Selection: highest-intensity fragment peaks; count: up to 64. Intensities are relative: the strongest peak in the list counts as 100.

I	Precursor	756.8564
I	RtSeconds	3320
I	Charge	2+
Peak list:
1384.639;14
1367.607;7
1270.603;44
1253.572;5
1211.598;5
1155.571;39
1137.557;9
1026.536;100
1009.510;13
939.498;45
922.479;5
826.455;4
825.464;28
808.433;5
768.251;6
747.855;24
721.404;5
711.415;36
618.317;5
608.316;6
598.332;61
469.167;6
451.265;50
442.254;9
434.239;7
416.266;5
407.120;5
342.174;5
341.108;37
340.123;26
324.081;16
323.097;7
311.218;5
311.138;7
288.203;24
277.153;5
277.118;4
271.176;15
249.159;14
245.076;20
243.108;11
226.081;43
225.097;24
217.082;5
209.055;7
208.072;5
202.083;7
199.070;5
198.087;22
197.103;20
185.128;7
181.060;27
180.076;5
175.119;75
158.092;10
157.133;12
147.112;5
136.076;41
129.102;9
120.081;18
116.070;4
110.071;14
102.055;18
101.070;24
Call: QNDESNNLFYIR
Chance of being right: 99%
Could also be: none close
Modifications: none
Chemical formula: C65H97N19O23
Theoretical neutral mass: 1511.7005 Da
Mass error: -1.5 ppm
Matched intensity: 81%
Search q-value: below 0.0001
Protein: Cyclic nucleotide-binding domain-containing protein (HMPREF9195_00353, A0AA87NTG0)
Protein positions: 326-337
Order taken from the database: none
Peak labels:
a1: 101.07
imm(E): 102.06
imm(F): 120.08
imm(Y): 136.08
y1-NH3: 158.09
y1: 175.12
internal-ES-H2O: 199.07
internal-SN: 202.08
internal-ES: 217.08
b2-H2O: 225.10
b2-NH3: 226.08
b2: 243.11
internal-DE: 245.08
internal-YI-CO: 249.16
y2-NH3: 271.18
internal-YI: 277.15
y2: 288.20
internal-FY: 311.14
b3-H2O: 340.12
b3-NH3: 341.11
internal-NNL: 342.17
y3-NH3: 434.24
y3: 451.27
b4-H2O: 469.17
y4: 598.33
y5: 711.42
p-H2O²⁺: 747.86
y6-NH3: 808.43
y6: 825.46
y7-NH3: 922.48
y7: 939.50
y8-NH3: 1009.51
y8: 1026.54
y9-H2O: 1137.56
y9: 1155.57
y10-NH3: 1253.57
y10: 1270.60
y11-NH3: 1367.61
y11: 1384.64

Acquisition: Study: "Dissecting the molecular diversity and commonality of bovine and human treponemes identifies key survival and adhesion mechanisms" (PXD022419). Conditions of this sample: material: cell pellet. The proteins had been digested by trypsin. MS instrument: Q Exactive.